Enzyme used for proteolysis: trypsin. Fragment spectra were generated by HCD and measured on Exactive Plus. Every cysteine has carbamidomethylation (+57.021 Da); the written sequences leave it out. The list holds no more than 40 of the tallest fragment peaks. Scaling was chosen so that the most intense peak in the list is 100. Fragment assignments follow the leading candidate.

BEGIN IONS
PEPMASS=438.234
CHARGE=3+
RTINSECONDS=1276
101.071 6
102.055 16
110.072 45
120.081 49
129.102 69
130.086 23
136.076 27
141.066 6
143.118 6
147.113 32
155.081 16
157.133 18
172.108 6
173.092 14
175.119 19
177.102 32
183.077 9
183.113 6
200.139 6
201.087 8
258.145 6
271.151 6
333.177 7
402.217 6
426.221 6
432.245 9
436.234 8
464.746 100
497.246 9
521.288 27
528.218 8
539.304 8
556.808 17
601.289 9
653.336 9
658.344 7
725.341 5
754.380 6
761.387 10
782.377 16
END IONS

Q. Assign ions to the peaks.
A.
mz,ion
147.113,y1 +K
333.177,y3 +GE
432.245,y4 +V
658.344,y6 +PE
436.234,y8^2 +GR
464.746,y9^2 +G
521.288,y10^2 +L
556.808,y11^2 +A
201.087,b2 +EA
129.102,y1-18
130.086,y1-17
258.145,y2-18
183.077,b2-18
102.055,a1
173.092,a2
271.151,int(GGR)

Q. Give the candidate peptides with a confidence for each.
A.
#1 EAALGGRPEVGEK (secure)